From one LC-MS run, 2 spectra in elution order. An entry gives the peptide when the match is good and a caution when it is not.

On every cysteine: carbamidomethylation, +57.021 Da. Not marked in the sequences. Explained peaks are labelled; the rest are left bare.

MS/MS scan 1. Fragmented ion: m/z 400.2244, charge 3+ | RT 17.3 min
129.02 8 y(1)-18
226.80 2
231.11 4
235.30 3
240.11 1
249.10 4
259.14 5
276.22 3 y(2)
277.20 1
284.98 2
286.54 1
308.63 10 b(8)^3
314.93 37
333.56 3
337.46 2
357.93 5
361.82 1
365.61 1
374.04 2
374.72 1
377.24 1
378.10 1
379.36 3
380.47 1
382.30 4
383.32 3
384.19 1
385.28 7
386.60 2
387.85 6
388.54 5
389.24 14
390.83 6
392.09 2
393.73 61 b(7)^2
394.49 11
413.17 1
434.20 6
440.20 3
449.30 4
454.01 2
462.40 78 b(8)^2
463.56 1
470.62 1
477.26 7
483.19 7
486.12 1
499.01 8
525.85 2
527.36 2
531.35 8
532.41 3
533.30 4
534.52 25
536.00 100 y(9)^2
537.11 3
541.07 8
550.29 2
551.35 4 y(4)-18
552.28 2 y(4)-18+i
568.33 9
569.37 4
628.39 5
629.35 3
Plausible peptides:
#1 QLSTLSRHEK, 35%
#2 KFHPRPNFR, 35%
Another sequence also explains some of the peaks.

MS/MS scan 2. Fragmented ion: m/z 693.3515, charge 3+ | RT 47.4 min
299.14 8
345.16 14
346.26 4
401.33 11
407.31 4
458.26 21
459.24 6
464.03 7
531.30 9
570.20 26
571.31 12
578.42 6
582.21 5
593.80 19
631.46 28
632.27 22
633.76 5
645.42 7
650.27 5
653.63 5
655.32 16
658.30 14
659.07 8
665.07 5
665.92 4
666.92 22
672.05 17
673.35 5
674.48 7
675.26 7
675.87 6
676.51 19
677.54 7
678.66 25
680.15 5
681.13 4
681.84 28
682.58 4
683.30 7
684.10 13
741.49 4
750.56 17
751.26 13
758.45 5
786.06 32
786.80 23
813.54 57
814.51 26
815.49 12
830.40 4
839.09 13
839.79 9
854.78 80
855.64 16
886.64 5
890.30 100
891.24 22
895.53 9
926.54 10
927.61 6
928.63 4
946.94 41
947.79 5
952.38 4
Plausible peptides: not identified

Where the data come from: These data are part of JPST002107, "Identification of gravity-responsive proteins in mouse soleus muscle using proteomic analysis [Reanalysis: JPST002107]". Sample species: Mus musculus. Proteins were digested with trypsin. Peptides were fragmented with CID and the spectra were recorded on LTQ Orbitrap Elite. Expect fragment mass errors of up to 0.5 m/z.